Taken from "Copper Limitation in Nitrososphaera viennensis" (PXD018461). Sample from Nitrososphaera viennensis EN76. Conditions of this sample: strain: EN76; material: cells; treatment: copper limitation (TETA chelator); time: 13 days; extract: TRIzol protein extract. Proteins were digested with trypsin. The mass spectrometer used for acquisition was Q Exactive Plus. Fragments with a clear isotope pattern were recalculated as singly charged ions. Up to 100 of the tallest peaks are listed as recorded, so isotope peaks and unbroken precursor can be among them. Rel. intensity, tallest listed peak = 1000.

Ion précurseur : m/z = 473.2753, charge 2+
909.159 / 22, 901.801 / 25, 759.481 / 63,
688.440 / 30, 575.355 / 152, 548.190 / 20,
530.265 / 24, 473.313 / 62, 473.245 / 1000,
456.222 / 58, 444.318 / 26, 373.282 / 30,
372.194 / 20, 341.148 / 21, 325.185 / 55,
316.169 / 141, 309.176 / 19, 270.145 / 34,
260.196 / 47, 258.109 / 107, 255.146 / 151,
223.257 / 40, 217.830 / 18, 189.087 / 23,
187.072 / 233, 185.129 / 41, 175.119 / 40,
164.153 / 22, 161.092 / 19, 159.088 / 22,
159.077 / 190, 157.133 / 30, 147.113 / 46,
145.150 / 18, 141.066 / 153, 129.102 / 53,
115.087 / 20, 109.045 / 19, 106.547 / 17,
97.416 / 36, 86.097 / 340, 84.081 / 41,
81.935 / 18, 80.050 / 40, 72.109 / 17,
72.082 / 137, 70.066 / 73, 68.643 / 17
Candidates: {"ADAIMALLK": "99%"}
Modified residues: none; Elemental formula: C42H76N10O12S; Monoisotopic mass: 944.5365 Da; Mass error: -0.5 ppm; Explained intensity: 41%; Cleavages seen: 7 of 8; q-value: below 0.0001; Protein match: Uncharacterized protein (NVIE_005630, A0A060HGQ4); Protein positions: 78-86; Measured neutral mass: 944.536 Da; Order taken from the database: A1-D2
Peak assignments: y1+ +K (147.113), y2+ +L (260.196), y3+ +L (373.282), y4+ +A (444.318), y5+ +M (575.355), y6+ +I (688.440), y7+ +A (759.481), b2+ +AD (187.072), b3+ +A (258.109), y1-H2O+ (129.102), a2+ (159.077), internal AI-CO (157.133), internal AI (185.129), internal AIM (316.169), immonium K-NH3 (84.081), immonium L/I (86.097)